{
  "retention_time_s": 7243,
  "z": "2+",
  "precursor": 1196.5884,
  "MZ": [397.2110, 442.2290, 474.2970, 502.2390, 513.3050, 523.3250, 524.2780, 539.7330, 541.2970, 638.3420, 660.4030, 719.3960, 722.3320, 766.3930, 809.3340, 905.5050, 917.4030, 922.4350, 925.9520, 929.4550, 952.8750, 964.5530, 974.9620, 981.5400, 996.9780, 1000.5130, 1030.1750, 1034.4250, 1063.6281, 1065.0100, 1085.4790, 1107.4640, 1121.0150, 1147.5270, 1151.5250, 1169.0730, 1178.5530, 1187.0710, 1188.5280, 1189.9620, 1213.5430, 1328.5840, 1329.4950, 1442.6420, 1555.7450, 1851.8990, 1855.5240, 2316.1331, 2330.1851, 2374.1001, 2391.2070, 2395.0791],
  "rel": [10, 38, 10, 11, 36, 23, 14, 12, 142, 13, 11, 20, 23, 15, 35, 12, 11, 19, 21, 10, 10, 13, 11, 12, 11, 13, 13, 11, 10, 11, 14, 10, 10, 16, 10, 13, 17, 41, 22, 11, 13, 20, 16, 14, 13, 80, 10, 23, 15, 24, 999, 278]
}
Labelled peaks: 809.3340 -> y7 | 922.4350 -> y8 | 1085.4790 -> y9 | 1213.5430 -> y10 | 1328.5840 -> y11 | 925.9520 -> y16++ | 442.2290 -> b4 | 541.2970 -> b5 | 638.3420 -> b6 | 1063.6281 -> b10 | 524.2780 -> b5-NH3 | 513.3050 -> a5 | 1187.0710 -> parent-H2O++
Assignment: VQDVVPQALLDQYLSM[Oxidation]TDPSR picked at isotope +1 (0.65) or VQDVVPQALLDQ[Deamidated]YLSM[Oxidation]TDPSR (0.10)

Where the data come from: Species sampled: Homo sapiens. Sample conditions: material: esophageal biopsy. Proteins were proteolysed with trypsin. For these measurements the instrument was timsTOF Pro 2.